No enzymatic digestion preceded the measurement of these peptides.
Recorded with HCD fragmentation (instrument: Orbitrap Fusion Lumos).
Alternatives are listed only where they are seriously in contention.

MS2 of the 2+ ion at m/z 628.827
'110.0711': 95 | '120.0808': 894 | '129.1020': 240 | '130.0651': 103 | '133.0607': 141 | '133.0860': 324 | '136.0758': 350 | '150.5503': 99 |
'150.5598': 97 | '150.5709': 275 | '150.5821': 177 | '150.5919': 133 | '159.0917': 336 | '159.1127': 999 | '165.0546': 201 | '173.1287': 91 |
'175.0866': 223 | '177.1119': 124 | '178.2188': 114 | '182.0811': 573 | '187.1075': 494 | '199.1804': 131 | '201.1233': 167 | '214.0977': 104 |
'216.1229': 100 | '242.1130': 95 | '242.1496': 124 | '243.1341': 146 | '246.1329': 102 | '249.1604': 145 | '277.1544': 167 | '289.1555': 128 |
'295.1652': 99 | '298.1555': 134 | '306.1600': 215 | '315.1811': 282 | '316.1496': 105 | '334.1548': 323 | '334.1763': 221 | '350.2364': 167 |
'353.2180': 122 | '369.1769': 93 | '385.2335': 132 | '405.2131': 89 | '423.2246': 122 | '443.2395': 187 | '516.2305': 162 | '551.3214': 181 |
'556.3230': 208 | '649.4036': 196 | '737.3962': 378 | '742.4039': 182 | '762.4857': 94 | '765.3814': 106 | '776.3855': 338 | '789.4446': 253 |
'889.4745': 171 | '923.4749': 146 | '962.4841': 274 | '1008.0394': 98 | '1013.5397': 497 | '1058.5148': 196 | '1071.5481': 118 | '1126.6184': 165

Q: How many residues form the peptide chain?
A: Its length is 9 residues.

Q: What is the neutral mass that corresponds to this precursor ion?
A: First m/z − 1.00728, then × 2: 1255.639 Da.

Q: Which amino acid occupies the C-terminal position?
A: Tyrosine (Y)

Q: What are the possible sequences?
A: SVFWWKQLY
Certainty: 99%

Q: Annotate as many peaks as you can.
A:
* 159.11 = a2
* 120.08 = imm. F
* 182.08 = y1
* 187.11 = b2
* 737.40 = y5
* 136.08 = imm. Y
* 159.09 = imm. W
* 962.48 = b7
* 334.18 = b3
* 556.32 = internal WKQL
* 443.24 = internal WKQ
* 551.32 = y4
* 277.15 = y2-H2O
* 923.47 = y6
* 423.22 = y3
* 295.17 = y2
* 405.21 = y3-H2O

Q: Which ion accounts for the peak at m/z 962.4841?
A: At m/z 962.4841: b7, corresponding to the first 7 residues (SVFWWKQ), charge 1+.